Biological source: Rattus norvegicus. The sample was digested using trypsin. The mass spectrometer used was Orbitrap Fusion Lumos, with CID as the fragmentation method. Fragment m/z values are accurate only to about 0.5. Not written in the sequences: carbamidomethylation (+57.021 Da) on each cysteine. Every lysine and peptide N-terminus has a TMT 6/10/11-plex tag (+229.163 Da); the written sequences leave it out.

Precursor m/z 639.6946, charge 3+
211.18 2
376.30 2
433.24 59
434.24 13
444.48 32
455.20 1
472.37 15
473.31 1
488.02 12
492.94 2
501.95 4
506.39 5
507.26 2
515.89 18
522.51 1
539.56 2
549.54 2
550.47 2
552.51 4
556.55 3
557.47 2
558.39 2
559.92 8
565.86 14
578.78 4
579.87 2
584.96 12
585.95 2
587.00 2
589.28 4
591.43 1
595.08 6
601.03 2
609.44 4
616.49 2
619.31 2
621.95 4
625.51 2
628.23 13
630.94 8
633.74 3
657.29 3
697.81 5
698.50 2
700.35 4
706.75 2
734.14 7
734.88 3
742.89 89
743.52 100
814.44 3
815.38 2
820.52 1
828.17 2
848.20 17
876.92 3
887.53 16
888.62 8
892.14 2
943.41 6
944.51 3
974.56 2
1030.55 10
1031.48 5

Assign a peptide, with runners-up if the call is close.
{"LEDINESPKPLGF": "high"}

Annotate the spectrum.
- 433.24: y4
- 887.53: y6
- 444.48: y6^2
- 974.56: y7
- 488.02: y7^2
- 552.51: y8^2
- 609.44: y9^2
- 700.35: b4
- 814.44: b5
- 943.41: b6
- 1030.55: b7
- 515.89: b7^2
- 742.89: b9^2
- 848.20: b11^2
- 472.37: b2 or b6^2
- 434.24: y4 M+1
- 815.38: b5 M+1
- 888.62: y6 M+1
- 944.51: b6 M+1
- 1031.48: b7 M+1

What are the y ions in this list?
y4, y6, y7, y8 and y9.